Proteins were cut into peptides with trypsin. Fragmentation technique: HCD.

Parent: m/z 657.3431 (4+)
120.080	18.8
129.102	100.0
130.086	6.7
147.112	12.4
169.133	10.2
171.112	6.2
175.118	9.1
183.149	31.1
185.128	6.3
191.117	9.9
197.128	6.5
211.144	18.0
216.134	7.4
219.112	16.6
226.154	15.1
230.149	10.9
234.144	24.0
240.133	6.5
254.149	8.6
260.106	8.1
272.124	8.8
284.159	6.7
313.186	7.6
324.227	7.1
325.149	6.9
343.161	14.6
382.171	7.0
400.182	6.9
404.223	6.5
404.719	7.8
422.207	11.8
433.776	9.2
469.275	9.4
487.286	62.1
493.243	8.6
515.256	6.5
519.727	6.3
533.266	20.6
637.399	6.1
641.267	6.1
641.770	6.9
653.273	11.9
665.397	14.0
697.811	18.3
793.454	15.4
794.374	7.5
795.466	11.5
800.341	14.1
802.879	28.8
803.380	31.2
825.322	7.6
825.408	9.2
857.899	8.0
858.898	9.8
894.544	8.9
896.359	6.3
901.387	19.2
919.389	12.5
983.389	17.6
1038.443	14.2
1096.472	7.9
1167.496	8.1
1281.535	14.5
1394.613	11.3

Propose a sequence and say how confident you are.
{"KTPKSPVGVQPILNEHTFC(+57.02)AGMSK": 0.99}

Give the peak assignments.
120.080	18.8 immonium F
129.102	100.0 y1-H2O
130.086	6.7 y1-NH3
147.112	12.4 y1
169.133	10.2 int(PV-CO)
171.112	6.2 unassigned
175.118	9.1 unassigned
183.149	31.1 int(PI-CO)
185.128	6.3 unassigned
191.117	9.9 unassigned
197.128	6.5 int(PV)
211.144	18.0 int(PI)
216.134	7.4 y2-H2O
219.112	16.6 unassigned
226.154	15.1 int(PK)
230.149	10.9 b2
234.144	24.0 y2
240.133	6.5 unassigned
254.149	8.6 int(PVG)
260.106	8.1 int(AGM)
272.124	8.8 unassigned
284.159	6.7 int(SPV)
313.186	7.6 int(PKS)
324.227	7.1 int(PIL)
325.149	6.9 unassigned
343.161	14.6 unassigned
382.171	7.0 unassigned
400.182	6.9 unassigned
404.223	6.5 unassigned
404.719	7.8 unassigned
422.207	11.8 y4
433.776	9.2 unassigned
469.275	9.4 unassigned
487.286	62.1 b14^3+
493.243	8.6 y5
515.256	6.5 unassigned
519.727	6.3 y9^2+
533.266	20.6 unassigned
637.399	6.1 unassigned
641.267	6.1 y11^2+
641.770	6.9 y11^2+ M+1
653.273	11.9 y6
665.397	14.0 unassigned
697.811	18.3 y12^2+
793.454	15.4 unassigned
794.374	7.5 y14-NH3^2+
795.466	11.5 b8
800.341	14.1 y7
802.879	28.8 y14^2+
803.380	31.2 y14^2+ M+1
825.322	7.6 unassigned
825.408	9.2 unassigned
857.899	8.0 y15-H2O^2+
858.898	9.8 unassigned
894.544	8.9 b9
896.359	6.3 unassigned
901.387	19.2 y8
919.389	12.5 unassigned
983.389	17.6 unassigned
1038.443	14.2 y9
1096.472	7.9 unassigned
1167.496	8.1 y10
1281.535	14.5 y11
1394.613	11.3 y12

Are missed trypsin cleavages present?
2, namely after K1 and K4.

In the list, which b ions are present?
b2, b8, b9 and b14.